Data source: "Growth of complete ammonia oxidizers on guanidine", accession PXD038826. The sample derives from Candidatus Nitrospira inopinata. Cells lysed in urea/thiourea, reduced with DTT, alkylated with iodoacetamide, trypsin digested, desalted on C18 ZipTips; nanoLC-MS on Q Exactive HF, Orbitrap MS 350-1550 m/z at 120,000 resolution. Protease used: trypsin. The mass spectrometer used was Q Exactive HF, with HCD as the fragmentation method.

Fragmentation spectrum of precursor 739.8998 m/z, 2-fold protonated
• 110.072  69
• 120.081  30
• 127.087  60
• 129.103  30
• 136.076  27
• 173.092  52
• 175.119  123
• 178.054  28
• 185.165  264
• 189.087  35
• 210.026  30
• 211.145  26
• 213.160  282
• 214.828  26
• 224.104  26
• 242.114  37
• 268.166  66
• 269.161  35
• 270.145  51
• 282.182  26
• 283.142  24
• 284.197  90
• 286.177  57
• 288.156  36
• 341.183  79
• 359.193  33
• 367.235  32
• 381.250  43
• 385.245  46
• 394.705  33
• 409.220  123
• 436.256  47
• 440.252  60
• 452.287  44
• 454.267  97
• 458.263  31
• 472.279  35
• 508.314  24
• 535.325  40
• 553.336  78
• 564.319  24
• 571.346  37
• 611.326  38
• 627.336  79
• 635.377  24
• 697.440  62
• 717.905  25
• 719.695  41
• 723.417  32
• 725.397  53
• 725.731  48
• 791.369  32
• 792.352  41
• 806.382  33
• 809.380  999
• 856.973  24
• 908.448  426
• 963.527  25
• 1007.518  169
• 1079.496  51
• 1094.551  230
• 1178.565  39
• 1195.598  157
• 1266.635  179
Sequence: VLATSVVPTSDAYR
How sure: 0.99
Formula: C65H107N17O22
Intensity explained: 73%
What each peak is:
136.076  immonium Y
173.092  int. AT
175.119  y1
185.165  a2
189.087  int. TS
213.160  b2
268.166  int. LAT-H2O
270.145  int. TSV-H2O
284.197  b3
286.177  int. LAT
288.156  int. TSV
359.193  int. ATSV
367.235  b4-H2O
385.245  b4
409.220  y3
454.267  b5-H2O
472.279  b5
553.336  b6-H2O
571.346  b6
791.369  y7-H2O
792.352  y7-NH3
809.380  y7
908.448  y8
1007.518  y9
1094.551  y10
1178.565  y11-NH3
1195.598  y11
1266.635  y12